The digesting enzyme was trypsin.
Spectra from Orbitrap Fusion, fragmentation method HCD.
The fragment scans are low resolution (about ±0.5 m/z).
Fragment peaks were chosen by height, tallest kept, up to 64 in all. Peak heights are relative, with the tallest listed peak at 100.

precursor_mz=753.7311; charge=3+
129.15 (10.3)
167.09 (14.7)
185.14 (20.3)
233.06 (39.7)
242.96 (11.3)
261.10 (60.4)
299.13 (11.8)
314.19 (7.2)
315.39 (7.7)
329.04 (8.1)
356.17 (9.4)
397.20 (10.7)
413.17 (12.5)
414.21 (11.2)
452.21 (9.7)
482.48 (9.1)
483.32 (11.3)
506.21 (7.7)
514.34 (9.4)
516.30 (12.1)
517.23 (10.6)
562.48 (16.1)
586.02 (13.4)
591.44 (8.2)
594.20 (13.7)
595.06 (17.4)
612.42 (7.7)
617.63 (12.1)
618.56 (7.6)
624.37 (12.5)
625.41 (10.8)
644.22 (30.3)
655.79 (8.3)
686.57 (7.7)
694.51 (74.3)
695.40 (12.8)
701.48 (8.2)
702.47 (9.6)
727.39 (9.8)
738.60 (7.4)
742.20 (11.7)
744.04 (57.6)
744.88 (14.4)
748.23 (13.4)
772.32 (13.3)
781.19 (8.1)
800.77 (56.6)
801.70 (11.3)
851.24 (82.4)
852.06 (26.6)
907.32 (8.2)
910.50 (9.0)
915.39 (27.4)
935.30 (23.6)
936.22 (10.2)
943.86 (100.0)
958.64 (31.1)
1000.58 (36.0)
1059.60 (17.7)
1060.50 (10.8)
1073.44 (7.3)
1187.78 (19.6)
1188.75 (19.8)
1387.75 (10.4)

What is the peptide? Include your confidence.
EMLGQTLVTVQTGEAGKQVNR
P(correct): 99%

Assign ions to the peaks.
516.30 [y4], 701.48 [y6], 772.32 [y7], 958.64 [y9], 1059.60 [y10], 1187.78 [y11], 594.20 [y11(2+)], 1387.75 [y13], 694.51 [y13(2+)], 744.04 [y14(2+)], 800.77 [y15(2+)], 851.24 [y16(2+)], 915.39 [y17(2+)], 943.86 [y18(2+)], 261.10 [b2], 356.17 [b3-H2O], 413.17 [b4-H2O], 233.06 [a2], 644.22 [y5 or y12(2+)], 1060.50 [y10 isotope]

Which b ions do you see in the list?
b2.

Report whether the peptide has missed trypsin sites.
missed=1; after K17.